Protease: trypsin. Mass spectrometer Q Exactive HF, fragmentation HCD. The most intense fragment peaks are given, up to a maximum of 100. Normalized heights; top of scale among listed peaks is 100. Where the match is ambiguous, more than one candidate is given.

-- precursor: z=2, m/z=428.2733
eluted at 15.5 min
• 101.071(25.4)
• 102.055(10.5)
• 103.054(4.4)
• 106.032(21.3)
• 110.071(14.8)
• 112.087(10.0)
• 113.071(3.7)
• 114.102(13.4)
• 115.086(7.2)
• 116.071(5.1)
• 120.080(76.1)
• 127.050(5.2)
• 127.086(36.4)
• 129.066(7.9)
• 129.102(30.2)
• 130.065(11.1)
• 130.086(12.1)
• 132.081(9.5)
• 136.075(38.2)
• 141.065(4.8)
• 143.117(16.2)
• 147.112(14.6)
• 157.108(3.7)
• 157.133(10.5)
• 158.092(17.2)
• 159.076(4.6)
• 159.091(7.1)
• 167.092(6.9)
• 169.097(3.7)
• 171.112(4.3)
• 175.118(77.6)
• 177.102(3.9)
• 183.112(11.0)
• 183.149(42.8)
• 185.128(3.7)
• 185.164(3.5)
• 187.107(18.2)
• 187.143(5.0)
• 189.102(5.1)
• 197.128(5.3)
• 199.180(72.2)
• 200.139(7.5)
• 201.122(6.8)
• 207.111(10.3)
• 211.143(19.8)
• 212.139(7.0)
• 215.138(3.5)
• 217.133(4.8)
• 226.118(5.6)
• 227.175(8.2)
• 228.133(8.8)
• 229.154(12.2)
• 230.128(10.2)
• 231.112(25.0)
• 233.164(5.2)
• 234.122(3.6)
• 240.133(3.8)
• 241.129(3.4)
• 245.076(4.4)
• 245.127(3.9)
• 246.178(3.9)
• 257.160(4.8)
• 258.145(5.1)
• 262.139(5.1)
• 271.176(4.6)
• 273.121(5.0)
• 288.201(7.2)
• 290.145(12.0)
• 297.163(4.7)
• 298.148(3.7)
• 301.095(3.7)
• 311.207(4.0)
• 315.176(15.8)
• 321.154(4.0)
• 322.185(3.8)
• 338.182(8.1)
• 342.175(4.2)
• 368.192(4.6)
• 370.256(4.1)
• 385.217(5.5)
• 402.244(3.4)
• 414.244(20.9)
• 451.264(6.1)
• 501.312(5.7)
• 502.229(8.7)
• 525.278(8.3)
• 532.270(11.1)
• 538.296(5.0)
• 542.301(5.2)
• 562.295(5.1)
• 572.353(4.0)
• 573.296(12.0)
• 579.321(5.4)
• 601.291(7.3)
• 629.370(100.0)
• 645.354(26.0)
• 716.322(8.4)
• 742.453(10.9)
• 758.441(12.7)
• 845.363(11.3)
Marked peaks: [(175.118, "y(1)"), (288.201, "y(2)"), (402.244, "y(3)"), (501.312, "y(4)"), (572.353, "y(5)"), (629.370, "y(6)"), (742.453, "y(7)"), (227.175, "b(2)"), (157.108, "y(1)-H2O"), (158.092, "y(1)-NH3"), (271.176, "y(2)-NH3"), (385.217, "y(3)-NH3"), (199.180, "a(2)"), (228.133, "int. GAV"), (342.175, "int. GAVN"), (112.087, "imm(R-NH3)")]
What it could be:
  LIGAVNLR	99%
Calculated mass: 854.5338 Da
Error: -2.0 ppm
Cleavages seen: 7 of 7
Order not fixed by the main ion series: none